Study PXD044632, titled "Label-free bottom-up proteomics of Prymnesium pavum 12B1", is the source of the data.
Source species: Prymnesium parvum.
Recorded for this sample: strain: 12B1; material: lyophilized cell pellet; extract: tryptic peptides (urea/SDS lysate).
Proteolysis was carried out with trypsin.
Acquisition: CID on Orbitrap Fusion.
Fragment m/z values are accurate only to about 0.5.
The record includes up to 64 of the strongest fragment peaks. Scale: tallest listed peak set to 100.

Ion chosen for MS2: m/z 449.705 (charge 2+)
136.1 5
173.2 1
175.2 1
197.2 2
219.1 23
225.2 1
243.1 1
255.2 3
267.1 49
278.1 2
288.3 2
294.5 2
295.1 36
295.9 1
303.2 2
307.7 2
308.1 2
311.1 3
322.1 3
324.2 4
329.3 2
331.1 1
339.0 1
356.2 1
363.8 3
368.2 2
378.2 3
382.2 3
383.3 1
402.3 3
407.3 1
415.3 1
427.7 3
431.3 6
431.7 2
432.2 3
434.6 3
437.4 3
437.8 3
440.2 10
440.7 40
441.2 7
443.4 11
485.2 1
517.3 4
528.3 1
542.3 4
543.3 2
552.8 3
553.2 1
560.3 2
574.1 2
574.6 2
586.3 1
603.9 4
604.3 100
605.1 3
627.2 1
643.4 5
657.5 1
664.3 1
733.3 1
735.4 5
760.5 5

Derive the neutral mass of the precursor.
M = (m/z − 1.00728) × 2 = 897.395 Da.

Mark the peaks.
  288.3 y2 +LR
  402.3 y3 +N
  517.3 y4 +D
  604.3 y5 +S
  735.4 y6 +M
  295.1 b2 +YM
  382.2 b3 +S
  267.1 a2
  440.7 parent-H2O++

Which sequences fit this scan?
YMSDNLR (confident)

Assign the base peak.
mz=604.3; ion=y5; description=the last 5 residues (SDNLR), charge 1+